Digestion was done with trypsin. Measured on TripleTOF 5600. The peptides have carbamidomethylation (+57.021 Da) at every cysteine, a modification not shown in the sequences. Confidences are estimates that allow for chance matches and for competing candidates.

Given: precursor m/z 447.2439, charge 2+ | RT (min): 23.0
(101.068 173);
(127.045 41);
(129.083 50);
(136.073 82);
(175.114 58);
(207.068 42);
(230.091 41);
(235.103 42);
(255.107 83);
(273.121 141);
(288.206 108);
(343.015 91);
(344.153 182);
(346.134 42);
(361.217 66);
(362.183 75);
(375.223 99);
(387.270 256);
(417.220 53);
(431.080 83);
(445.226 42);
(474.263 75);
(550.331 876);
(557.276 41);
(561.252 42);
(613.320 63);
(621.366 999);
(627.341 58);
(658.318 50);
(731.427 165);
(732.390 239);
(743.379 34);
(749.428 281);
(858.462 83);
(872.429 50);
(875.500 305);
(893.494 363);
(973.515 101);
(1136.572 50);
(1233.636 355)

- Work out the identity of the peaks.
  * 136.073 = immonium Y
* 255.107 = b3-H2O
* 273.121 = b3
* 288.206 = y2
* 344.153 = b4
* 375.223 = y6++
* 387.270 = y3
* 550.331 = y4
* 621.366 = y5
* 732.390 = y6-NH3
* 749.428 = y6

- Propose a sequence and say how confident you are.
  {"GSQAYVLR": "99%"}

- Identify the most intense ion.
  The peak at m/z 621.366 is assigned to y5, which represents the last 5 residues (AYVLR), charge 1+.

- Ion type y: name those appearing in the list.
  y2, y3, y4, y5 and y6.